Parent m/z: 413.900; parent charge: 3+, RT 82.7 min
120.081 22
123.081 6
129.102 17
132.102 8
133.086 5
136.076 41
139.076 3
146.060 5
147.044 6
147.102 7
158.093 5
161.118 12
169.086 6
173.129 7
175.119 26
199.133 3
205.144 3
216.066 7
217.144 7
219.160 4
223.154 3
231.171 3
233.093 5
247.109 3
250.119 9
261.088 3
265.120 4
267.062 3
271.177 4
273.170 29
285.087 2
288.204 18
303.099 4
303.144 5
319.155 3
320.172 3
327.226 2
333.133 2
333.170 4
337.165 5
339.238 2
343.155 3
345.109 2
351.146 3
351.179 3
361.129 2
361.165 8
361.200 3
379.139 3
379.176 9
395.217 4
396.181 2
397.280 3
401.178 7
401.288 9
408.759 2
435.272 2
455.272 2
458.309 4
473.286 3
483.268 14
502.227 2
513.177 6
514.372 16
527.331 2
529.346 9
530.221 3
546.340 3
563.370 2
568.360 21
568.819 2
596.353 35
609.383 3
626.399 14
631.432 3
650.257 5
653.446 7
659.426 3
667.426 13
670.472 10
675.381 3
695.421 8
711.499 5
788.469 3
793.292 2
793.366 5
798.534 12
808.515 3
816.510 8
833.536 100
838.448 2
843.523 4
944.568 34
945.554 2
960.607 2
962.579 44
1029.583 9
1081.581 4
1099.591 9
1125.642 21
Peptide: NYEYRLILR
Estimated confidence: 0.99
Molecular formula: C57H90N16O15
Intensity explained: 44%
Measured neutral mass: 1238.678 Da
Marked peaks: [(175.119, "y1"), (288.204, "y2"), (401.288, "y3"), (514.372, "y4"), (670.472, "y5"), (833.536, "y6"), (962.579, "y7"), (1125.642, "y8"), (158.093, "y1-NH3"), (271.177, "y2-NH3"), (653.446, "y5-NH3"), (327.226, "y5-NH3²⁺"), (816.510, "y6-NH3"), (408.759, "y6-NH3²⁺"), (944.568, "y7-H2O"), (945.554, "y7-NH3"), (261.088, "b2-NH3"), (250.119, "a2"), (320.172, "YR internal"), (546.340, "YRLI internal"), (136.076, "imm. Y")]

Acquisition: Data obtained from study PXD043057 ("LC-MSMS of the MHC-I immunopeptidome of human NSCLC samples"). Species: Homo sapiens. Recorded for this sample: material: lung tumor tissue; clinical group: non-small cell lung carcinoma; extract: MHC class I immunoprecipitation (W6/32), eluted peptides. Digestion enzyme: none used. The data come from orbitrap.